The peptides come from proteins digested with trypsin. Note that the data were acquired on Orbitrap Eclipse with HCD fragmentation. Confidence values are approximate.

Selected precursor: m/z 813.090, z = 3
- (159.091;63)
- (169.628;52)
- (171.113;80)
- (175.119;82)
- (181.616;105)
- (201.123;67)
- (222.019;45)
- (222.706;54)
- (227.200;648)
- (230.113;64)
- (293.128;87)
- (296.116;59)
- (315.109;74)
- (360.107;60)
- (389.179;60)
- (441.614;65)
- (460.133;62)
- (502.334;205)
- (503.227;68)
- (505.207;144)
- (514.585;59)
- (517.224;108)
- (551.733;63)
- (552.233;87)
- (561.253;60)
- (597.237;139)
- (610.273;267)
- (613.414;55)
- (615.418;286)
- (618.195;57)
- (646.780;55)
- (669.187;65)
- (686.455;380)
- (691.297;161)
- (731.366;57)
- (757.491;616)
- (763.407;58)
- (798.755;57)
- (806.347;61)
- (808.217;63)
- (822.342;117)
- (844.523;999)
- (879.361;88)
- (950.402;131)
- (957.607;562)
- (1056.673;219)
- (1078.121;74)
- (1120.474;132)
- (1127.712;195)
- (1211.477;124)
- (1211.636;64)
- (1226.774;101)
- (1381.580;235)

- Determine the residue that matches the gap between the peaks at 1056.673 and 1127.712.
  The gap is 71.039, which matches alanine (A), residue mass 71.037.

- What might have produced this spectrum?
  - VSGM[+15.9949]NPGYGATC[+57.0215]VAVLSAALTILR: almost certain

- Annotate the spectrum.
  m/z 171.113: internal VA
m/z 175.119: y1
m/z 201.123: internal LS
m/z 230.113: internal GAT
m/z 502.334: y4
m/z 505.207: b5
m/z 615.418: y5
m/z 686.455: y6
m/z 757.491: y7
m/z 822.342: b8
m/z 844.523: y8
m/z 879.361: b9
m/z 950.402: b10
m/z 957.607: y9
m/z 1056.673: y10
m/z 1127.712: y11
m/z 1211.477: b12
m/z 1226.774: y12
m/z 1381.580: b14